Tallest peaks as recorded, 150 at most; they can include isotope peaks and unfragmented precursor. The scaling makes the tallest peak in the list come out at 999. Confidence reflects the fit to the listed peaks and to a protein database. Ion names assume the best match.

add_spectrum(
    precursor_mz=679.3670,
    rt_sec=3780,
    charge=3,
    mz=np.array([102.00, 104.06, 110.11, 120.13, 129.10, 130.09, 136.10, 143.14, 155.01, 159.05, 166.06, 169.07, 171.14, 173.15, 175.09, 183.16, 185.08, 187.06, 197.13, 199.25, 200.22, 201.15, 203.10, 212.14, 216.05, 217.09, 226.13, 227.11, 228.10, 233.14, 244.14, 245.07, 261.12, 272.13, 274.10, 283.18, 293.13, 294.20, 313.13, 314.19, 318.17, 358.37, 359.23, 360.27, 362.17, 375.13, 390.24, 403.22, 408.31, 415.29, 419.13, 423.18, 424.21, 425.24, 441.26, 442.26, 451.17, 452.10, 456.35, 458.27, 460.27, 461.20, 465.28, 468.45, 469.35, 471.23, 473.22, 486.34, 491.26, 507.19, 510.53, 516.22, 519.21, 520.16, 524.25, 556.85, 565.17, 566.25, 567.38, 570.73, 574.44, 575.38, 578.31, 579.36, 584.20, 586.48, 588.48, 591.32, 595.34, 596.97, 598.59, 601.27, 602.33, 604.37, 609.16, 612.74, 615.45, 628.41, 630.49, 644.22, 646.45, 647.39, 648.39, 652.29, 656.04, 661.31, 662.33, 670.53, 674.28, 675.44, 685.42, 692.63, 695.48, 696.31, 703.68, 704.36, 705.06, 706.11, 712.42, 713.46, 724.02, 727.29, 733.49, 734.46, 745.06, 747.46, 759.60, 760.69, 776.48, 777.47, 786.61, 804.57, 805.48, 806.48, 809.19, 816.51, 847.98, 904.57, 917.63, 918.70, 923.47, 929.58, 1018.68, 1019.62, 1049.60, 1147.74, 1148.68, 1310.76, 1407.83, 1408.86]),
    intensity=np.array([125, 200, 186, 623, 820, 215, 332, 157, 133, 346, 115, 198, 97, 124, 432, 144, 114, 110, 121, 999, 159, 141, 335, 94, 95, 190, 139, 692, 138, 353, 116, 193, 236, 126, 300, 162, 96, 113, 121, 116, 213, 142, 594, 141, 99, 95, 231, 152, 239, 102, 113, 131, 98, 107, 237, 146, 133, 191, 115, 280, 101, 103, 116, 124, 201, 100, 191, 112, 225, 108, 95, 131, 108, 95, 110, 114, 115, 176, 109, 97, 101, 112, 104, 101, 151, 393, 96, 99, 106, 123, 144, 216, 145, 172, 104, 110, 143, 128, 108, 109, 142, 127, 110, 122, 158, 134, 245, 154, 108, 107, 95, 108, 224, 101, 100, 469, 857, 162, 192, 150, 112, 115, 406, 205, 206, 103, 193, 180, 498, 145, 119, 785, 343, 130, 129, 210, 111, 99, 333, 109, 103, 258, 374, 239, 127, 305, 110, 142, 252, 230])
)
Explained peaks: 199.25 -> a2; 804.57 -> y7; 227.11 -> b2; 120.13 -> imm(F); 359.23 -> y3; 704.36 -> y12^2; 175.09 -> y1; 733.49 -> y6; 586.48 -> y5; 1018.68 -> y9; 805.48 -> y7 M+1; 917.63 -> y8; 136.10 -> imm(Y); 1147.74 -> y10; 458.27 -> y4; 1407.83 -> y12; 1019.62 -> y9 M+1; 1408.86 -> y12 M+1; 734.46 -> y6 M+1; 104.06 -> imm(M); 656.04 -> y11^2; 358.37 -> b3; 1310.76 -> y11; 360.27 -> y3 M+1; 1148.68 -> y10 M+1; 918.70 -> y8 M+1; 574.44 -> y10^2
Candidate peptides: {"LLMAAEPYETIAFKVPSR": "99%"}
PTMs: none
Theoretical neutral mass: 2035.0812 Da
Precursor error: -1.0 ppm
Matched intensity: 32%
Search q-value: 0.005
Species: Mus musculus
Neutral mass: 2035.079 Da
Specificity: one end was not made by the enzyme

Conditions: The sample originates from Mus musculus. The proteins underwent trypsin digestion. MS2 resolution: low (0.5 m/z tolerance).